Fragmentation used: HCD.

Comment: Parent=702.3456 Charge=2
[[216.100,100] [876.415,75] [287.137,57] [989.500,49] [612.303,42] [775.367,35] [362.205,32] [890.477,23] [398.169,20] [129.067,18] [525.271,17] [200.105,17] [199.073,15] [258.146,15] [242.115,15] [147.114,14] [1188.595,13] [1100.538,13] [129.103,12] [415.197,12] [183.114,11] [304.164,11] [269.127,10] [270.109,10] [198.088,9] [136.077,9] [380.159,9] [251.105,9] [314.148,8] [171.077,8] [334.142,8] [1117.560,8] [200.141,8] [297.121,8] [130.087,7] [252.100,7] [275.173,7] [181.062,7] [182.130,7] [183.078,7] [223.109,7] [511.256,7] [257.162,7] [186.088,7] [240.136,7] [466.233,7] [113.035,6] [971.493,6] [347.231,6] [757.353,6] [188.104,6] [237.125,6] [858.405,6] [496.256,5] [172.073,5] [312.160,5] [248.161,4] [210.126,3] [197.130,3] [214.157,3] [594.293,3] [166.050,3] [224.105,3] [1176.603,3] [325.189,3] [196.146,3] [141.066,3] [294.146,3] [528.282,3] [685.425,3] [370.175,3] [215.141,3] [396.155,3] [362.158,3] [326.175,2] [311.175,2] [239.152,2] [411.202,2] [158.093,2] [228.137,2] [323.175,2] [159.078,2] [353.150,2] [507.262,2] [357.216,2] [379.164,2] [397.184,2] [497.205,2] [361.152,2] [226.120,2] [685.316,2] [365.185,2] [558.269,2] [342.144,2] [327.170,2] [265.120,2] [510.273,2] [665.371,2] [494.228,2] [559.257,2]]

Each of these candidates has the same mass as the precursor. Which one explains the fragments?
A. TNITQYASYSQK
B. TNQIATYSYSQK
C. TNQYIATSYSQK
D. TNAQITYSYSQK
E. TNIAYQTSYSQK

The answer is D, TNAQITYSYSQK. Series b and y, matched ions: 7 for A, 10 for B, 7 for C, 14 for D and 7 for E.

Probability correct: 99%
Identified fragments: y1 (147.114) | y2 (275.173) | y3 (362.205) | y4 (525.271) | y5 (612.303) | y6 (775.367) | y7 (876.415) | y8 (989.500) | y9 (1117.560) | y10 (1188.595) | b2 (216.100) | b3 (287.137) | b4 (415.197) | b5 (528.282) | y1-H2O (129.103) | y1-NH3 (130.087) | y2-H2O (257.162) | y2-NH3 (258.146) | y4-H2O (507.262) | y5-H2O (594.293) | y6-H2O (757.353) | y7-H2O (858.405) | y8-H2O (971.493) | y9-NH3 (1100.538) | b2-H2O (198.088) | b2-NH3 (199.073) | b3-H2O (269.127) | b3-NH3 (270.109) | b4-H2O (397.184) | b4-NH3 (398.169) | b5-H2O (510.273) | b5-NH3 (511.256) | a2 (188.104) | int(NA-CO) (158.093) | int(NA) (186.088) | int(IT-H2O) (197.130) | int(AQ) (200.105) | int(IT) (215.141) | int(YS-CO) (223.109) | int(TY-CO) (237.125) | int(YS) (251.105) | int(TY) (265.120) | int(NAQ) (314.148) | int(YSQ-H2O) (361.152) | int(YSQ) (379.164) | immonium Y (136.077)